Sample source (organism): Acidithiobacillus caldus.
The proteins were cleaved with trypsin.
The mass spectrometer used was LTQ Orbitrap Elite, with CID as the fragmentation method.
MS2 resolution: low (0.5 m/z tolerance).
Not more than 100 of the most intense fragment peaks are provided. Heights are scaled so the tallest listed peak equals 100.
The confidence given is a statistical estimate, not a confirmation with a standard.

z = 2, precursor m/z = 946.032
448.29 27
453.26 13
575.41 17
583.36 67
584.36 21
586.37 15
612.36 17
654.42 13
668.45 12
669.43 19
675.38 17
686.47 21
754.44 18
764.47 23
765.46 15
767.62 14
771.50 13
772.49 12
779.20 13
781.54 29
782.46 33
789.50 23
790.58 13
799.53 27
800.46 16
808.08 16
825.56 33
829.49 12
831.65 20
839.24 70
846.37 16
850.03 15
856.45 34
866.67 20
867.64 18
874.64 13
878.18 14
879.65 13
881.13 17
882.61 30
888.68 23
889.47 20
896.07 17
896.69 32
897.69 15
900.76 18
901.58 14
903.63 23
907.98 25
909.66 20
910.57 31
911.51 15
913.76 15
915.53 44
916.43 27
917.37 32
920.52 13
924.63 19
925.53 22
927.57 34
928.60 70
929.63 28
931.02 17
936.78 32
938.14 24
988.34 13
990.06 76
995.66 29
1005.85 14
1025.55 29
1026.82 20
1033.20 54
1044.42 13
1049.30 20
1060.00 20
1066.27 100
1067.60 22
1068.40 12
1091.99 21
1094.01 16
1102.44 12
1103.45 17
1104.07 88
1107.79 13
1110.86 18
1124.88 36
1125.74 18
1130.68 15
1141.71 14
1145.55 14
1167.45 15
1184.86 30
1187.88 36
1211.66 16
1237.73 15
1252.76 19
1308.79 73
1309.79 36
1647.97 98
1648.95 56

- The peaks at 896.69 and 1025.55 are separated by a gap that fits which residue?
  The distance between the peaks is 128.86, which fits the residue mass of glutamate (E), 129.04.

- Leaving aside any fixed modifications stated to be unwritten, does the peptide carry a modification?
  No, none to report.

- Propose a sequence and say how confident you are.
  AQILDLLVEANQPELPK
Est. probability: 0.99

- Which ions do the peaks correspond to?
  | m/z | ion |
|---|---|
| 583.36 | y5 |
| 584.36 | y5 iso1 |
| 654.42 | b6 |
| 767.62 | b7 |
| 825.56 | y7 |
| 866.67 | b8 |
| 896.69 | y8 |
| 897.69 | y8 iso1 |
| 910.57 | y16^2 |
| 936.78 | precursor-18^2 |
| 995.66 | b9 |
| 1025.55 | y9 |
| 1237.73 | y11 |
| 1308.79 | b12 |
| 1309.79 | b12 iso1 |
| 1647.97 | b15 |
| 1648.95 | b15 iso1 |

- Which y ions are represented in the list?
  y5, y7, y8, y9, y11 and y16.

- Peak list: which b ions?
  b6, b7, b8, b9, b12 and b15.

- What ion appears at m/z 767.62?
  The signal at m/z 767.62 is annotated b7: the first 7 residues (AQILDLL), charge 1+.

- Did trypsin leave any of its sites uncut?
  There are none.